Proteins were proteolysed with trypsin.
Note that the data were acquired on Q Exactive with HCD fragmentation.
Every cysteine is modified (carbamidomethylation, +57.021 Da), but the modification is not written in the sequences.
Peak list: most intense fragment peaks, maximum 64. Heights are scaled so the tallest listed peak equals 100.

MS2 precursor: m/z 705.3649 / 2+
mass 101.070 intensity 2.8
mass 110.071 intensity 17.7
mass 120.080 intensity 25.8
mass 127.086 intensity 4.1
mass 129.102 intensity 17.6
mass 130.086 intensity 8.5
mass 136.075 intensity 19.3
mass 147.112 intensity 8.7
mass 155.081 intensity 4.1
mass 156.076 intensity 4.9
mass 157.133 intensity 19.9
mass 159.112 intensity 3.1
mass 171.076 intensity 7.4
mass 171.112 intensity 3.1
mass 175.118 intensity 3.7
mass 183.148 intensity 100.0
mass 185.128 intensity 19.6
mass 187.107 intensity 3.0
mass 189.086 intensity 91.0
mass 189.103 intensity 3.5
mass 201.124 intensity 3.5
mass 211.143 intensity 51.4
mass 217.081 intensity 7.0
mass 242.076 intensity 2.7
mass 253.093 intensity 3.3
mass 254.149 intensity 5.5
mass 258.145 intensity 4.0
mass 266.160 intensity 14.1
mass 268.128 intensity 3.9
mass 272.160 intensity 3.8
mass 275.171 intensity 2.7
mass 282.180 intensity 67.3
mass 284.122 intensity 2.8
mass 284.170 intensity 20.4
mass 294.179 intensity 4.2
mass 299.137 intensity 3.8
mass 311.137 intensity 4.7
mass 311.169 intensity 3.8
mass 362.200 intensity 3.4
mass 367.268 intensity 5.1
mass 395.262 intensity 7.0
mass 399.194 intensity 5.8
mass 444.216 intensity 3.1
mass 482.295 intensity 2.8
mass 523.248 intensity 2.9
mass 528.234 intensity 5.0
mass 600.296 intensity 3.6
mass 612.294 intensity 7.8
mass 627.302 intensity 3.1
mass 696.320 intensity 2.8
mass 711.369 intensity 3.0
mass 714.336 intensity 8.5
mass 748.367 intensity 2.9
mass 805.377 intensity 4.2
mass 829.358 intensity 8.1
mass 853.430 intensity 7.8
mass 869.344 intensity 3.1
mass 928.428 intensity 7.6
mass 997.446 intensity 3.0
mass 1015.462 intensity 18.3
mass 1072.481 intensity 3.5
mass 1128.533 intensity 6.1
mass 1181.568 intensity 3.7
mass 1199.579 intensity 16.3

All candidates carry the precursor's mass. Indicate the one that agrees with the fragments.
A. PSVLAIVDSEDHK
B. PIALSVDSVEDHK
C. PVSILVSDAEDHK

Best fit: B
Counting the matched b and y ions gives 5 for A, 16 for B and 4 for C.

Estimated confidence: 0.99
Peak annotations: 147.112 = y(1)+, 284.170 = y(2)+, 399.194 = y(3)+, 528.234 = y(4)+, 627.302 = y(5)+, 714.336 = y(6)+, 829.358 = y(7)+, 928.428 = y(8)+, 1015.462 = y(9)+, 1128.533 = y(10)+, 1199.579 = y(11)+, 600.296 = y(11)++, 211.143 = b(2)+, 282.180 = b(3)+, 395.262 = b(4)+, 482.295 = b(5)+, 129.102 = y(1)-H2O+, 130.086 = y(1)-NH3+, 266.160 = y(2)-H2O+, 696.320 = y(6)-H2O+, 997.446 = y(9)-H2O+, 1181.568 = y(11)-H2O+, 183.148 = a(2)+, 367.268 = a(4)+, 157.133 = internal IA-CO, 159.112 = internal SV-CO, 185.128 = internal IA, 187.107 = internal SV, 201.124 = internal LS, 253.093 = internal DH, 254.149 = internal ALS-H2O, 272.160 = internal ALS, 110.071 = immonium H